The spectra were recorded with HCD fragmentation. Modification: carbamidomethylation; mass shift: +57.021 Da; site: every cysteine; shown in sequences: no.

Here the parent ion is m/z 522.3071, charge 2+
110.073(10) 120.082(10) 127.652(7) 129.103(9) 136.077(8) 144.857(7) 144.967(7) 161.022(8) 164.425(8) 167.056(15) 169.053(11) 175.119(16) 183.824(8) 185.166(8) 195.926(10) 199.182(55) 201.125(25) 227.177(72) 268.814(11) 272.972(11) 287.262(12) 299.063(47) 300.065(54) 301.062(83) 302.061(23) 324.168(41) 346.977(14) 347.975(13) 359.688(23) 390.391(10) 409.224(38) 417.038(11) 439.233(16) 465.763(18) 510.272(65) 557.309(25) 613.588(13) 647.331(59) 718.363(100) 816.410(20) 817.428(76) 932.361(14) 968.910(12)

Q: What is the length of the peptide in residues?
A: A total of 9 residues.

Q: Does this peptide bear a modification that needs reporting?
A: No modifications to list.

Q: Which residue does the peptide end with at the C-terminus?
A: Arginine, written R.

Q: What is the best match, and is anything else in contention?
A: LLVAHAYTR - almost certain

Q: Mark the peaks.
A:
- 110.073: imm H
- 136.077: imm Y
- 175.119: y1
- 199.182: a2
- 227.177: b2
- 324.168: y5 2+
- 359.688: y6 2+
- 409.224: y7 2+
- 439.233: y3
- 465.763: y8 2+
- 510.272: y4
- 647.331: y5
- 718.363: y6
- 817.428: y7

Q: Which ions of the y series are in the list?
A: y1, y3, y4, y5, y6, y7 and y8.

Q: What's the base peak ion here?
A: The m/z 718.363 peak is y6, meaning the last 6 residues (AHAYTR), charge 1+.

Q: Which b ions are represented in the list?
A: b2.

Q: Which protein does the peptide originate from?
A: Heme oxygenase 1 (HMOX1, P09601), residues 128 to 136 (not unique: other genes encoding it, 1).